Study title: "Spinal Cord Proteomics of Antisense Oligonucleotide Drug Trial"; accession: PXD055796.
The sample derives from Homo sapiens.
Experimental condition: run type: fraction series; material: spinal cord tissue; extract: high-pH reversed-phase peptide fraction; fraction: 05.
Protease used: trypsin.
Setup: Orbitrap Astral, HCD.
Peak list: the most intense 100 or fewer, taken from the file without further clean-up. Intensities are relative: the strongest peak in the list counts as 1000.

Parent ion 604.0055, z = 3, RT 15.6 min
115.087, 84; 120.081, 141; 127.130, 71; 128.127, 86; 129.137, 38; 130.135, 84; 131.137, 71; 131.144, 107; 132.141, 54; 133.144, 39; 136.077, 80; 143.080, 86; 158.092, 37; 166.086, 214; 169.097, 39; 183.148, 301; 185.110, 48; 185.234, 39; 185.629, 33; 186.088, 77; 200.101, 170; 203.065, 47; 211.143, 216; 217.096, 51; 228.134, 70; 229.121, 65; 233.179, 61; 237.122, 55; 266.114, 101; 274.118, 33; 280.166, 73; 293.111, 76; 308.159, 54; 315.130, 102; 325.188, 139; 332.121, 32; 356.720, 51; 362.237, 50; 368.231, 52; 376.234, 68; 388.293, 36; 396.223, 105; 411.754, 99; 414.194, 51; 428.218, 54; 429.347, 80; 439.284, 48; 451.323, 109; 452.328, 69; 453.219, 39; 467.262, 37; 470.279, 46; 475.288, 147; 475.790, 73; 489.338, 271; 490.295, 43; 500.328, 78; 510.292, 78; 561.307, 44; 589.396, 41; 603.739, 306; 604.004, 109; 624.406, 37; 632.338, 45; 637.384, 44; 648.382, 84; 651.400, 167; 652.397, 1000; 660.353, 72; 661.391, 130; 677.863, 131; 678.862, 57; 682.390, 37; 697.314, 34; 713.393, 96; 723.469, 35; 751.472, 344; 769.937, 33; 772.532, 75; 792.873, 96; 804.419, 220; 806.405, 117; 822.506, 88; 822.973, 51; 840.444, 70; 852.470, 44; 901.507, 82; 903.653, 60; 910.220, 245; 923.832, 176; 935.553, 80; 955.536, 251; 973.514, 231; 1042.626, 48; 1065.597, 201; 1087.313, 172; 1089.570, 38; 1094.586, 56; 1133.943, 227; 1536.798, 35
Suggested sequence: [TMTpro]-LAYVAAGDLAPINAF, very high, 99%
Elemental formula: C79[13C]7H133N17[15N]2O23; Calculated mass: 1808.9997 Da; Mass error: -2.8 ppm; Organism: Homo sapiens; Measured neutral mass: 1808.995 Da; Peptide ends: one end was not made by the enzyme; Order not shown by the fragments: L1-A2, A6-D8, P11-N13
Annotation: 166.086: y1 | 237.122: y2 | 561.307: y5 | 632.338: y6 | 489.338: b2 | 652.397: b3 | 751.472: b4 | 822.506: b5 | 1065.597: b8 | 624.406: a3 | 723.469: a4 | 604.004: parent+++ | 200.101: internal AAG | 315.130: internal AAGD | 325.188: internal PIN | 396.223: internal APIN | 120.081: imm. F | 136.077: imm. Y | 127.130: reporter ion | 128.127: reporter ion | 129.137: reporter ion | 130.135: reporter ion | 131.137: reporter ion | 131.144: reporter ion | 132.141: reporter ion | 133.144: reporter ion